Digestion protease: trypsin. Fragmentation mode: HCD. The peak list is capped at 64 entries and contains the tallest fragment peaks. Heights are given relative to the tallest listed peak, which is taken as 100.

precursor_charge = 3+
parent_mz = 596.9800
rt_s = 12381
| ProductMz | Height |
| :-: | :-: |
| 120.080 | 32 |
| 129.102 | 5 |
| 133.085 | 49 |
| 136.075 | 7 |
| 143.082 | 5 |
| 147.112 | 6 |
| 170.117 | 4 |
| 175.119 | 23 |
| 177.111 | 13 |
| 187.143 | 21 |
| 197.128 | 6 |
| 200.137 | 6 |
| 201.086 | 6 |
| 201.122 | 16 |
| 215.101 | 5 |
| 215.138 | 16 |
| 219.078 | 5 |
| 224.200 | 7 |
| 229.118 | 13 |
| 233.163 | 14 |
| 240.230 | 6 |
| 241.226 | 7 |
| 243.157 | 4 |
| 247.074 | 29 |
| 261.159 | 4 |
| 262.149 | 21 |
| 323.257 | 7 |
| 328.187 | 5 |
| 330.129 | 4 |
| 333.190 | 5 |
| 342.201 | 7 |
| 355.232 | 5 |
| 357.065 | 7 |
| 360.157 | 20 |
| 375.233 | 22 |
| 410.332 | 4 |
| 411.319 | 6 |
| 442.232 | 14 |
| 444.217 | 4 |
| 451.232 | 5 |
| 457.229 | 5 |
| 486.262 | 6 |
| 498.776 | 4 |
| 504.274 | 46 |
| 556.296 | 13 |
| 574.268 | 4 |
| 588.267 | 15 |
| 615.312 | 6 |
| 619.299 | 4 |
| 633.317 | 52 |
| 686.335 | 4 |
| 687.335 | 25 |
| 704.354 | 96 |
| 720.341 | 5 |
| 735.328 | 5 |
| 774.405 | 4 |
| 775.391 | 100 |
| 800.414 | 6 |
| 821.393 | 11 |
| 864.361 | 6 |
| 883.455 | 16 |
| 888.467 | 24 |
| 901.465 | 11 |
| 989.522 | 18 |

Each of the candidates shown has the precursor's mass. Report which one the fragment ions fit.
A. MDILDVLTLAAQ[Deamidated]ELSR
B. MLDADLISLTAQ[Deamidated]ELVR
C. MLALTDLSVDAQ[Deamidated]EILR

Option A, MDILDVLTLAAQ[Deamidated]ELSR. The b and y ions that match come to 15 for A, 2 for B and 1 for C.

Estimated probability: 0.99
Marked peaks:
m/z 175.119: y1
m/z 262.149: y2
m/z 375.233: y3
m/z 504.274: y4
m/z 633.317: y5
m/z 704.354: y6
m/z 775.391: y7
m/z 888.467: y8
m/z 989.522: y9
m/z 247.074: b2
m/z 360.157: b3
m/z 588.267: b5
m/z 687.335: b6
m/z 800.414: b7
m/z 901.465: b8
m/z 486.262: y4-H2O
m/z 615.312: y5-H2O
m/z 883.455: b8-H2O
m/z 219.078: a2
m/z 143.082: int AA
m/z 187.143: int LT-CO
m/z 197.128: int LT-H2O
m/z 201.086: int AQ[Deamidated]
m/z 201.122: int LS
m/z 215.101: int DV
m/z 215.138: int LT
m/z 229.118: int DI
m/z 328.187: int LDV
m/z 330.129: int AQ[Deamidated]E
m/z 342.201: int DIL
m/z 457.229: int DILD